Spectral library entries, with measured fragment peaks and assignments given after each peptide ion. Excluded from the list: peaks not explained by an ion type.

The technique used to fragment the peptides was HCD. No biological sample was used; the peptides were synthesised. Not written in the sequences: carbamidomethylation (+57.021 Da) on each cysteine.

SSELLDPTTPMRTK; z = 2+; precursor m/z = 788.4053
- 129.102 = 2 = y1-H2O
- 147.113 = 1 = y1
- 157.061 = 2 = b2-H2O
- 175.071 = 4 = b2
- 227.176 = 1 = int LL
- 243.135 = 4 = int EL
- 286.103 = 16 = b3-H2O
- 304.114 = 27 = b3
- 330.166 = 3 = int SEL
- 342.202 = 3 = int LLD
- 356.218 = 1 = int ELL
- 389.203 = 6 = a4
- 399.187 = 6 = b4-H2O
- 404.262 = 2 = y3
- 417.198 = 32 = b4
- 443.251 = 1 = int SELL
- 466.255 = 8 = y8++
- 471.243 = 3 = int ELLD
- 502.286 = 7 = a5
- 512.272 = 4 = b5-H2O
- 523.770 = 3 = y9++
- 530.282 = 12 = b5
- 580.308 = 3 = y10++
- 627.298 = 4 = b6-H2O
- 632.354 = 18 = y5
- 636.851 = 6 = y11++
- 645.309 = 16 = b6
- 701.379 = 4 = y12++
- 733.402 = 4 = y6
- 744.891 = 2 = y13++
- 779.399 = 8 = p-H2O++
- 779.901 = 9 = p-H2O++ isotope
- 834.456 = 3 = y7
- 913.497 = 3 = y8-H2O
- 914.483 = 3 = y8-NH3
- 926.449 = 2 = b9-H2O
- 931.502 = 100 = y8
- 944.456 = 2 = b9
- 1028.520 = 2 = y9-H2O
- 1029.510 = 2 = y9-NH3
- 1046.529 = 34 = y9
- 1159.616 = 14 = y10
Probability: 0.99

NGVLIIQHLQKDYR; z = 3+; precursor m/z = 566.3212
- 144.077 = 3 = a2
- 172.072 = 19 = b2
- 175.119 = 2 = y1
- 199.181 = 3 = int LI-CO
- 227.176 = 3 = int LI
- 243.146 = 5 = a3
- 254.113 = 4 = b3-NH3
- 270.181 = 2 = int GVL
- 271.140 = 33 = b3
- 338.182 = 29 = y2
- 367.198 = 3 = b4-NH3
- 384.224 = 5 = b4
- 476.278 = 4 = y11+++
- 480.254 = 5 = y7++
- 535.281 = 3 = y8-H2O++
- 535.773 = 3 = y8-NH3++
- 544.287 = 6 = y8++
- 560.320 = 4 = p-H2O+++
- 560.650 = 9 = p-NH3+++
- 600.828 = 30 = y9++
- 657.370 = 38 = y10++
- 705.397 = 3 = y11-NH3++
- 709.361 = 3 = y5
- 713.912 = 100 = y11++
- 763.445 = 9 = y12++
- 791.960 = 7 = y13++
- 822.444 = 3 = y6
- 959.508 = 4 = y7
Probability: 0.99

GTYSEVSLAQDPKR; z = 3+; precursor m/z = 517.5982
- 131.082 = 18 = a2
- 136.076 = 100 = imm(Y)
- 141.066 = 3 = b2-H2O
- 159.077 = 15 = b2
- 173.129 = 9 = int SL-CO
- 175.119 = 10 = y1
- 183.113 = 3 = int SL-H2O
- 187.108 = 4 = int VS
- 189.087 = 8 = int SE-CO
- 200.637 = 8 = y3++
- 201.123 = 16 = int SL
- 217.082 = 26 = int SE
- 223.108 = 11 = int YS-CO
- 229.118 = 4 = int EV
- 233.092 = 7 = int YS-H2O
- 251.103 = 9 = int YS
- 272.161 = 3 = int SLA
- 298.139 = 5 = int SEV-H2O
- 304.129 = 14 = b3-H2O
- 313.667 = 3 = y5-NH3++
- 315.130 = 3 = int AQD
- 316.151 = 9 = int SEV
- 322.180 = 3 = y5++
- 357.698 = 14 = y6++
- 362.135 = 12 = int YSE-H2O
- 380.145 = 9 = int YSE
- 383.238 = 3 = y3-NH3
- 391.160 = 3 = b4-H2O
- 400.267 = 54 = y3
- 403.183 = 4 = int SEVS
- 414.240 = 12 = y7++
- 457.756 = 39 = y8++
- 479.215 = 2 = int YSEV
- 498.264 = 4 = y4-NH3
- 507.291 = 33 = y9++
- 511.595 = 4 = p-H2O+++
- 515.297 = 16 = y4
- 562.806 = 10 = y10-H2O++
- 571.812 = 14 = y10++
- 606.325 = 5 = y11-H2O++
- 615.328 = 35 = y11++
- 643.352 = 31 = y5
- 687.851 = 3 = y12-H2O++
- 696.859 = 9 = y12++
- 697.362 = 10 = y6-NH3
- 714.389 = 64 = y6
- 827.473 = 22 = y7
- 914.505 = 56 = y8
- 1013.575 = 13 = y9
- 1142.608 = 2 = y10
Probability: 0.99

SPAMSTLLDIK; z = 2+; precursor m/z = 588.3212
- 129.102 = 10 = y1-H2O
- 130.087 = 5 = y1-NH3
- 147.113 = 19 = y1
- 157.097 = 40 = a2
- 169.098 = 8 = int PA
- 185.092 = 51 = b2
- 199.181 = 9 = int LL-CO
- 227.176 = 7 = int LL
- 238.119 = 9 = b3-H2O
- 256.129 = 69 = b3
- 260.197 = 50 = y2
- 342.205 = 4 = int LLD
- 359.174 = 14 = a4
- 369.161 = 5 = b4-H2O
- 375.224 = 14 = y3
- 387.169 = 23 = b4
- 488.309 = 12 = y4
- 544.805 = 77 = y10++
- 579.318 = 17 = p-H2O++
- 601.395 = 9 = y5
- 670.324 = 5 = b7-H2O
- 688.334 = 7 = b7
- 702.440 = 24 = y6
- 789.473 = 100 = y7
- 916.438 = 18 = b9
- 920.513 = 66 = y8
- 991.550 = 80 = y9
Probability: 0.99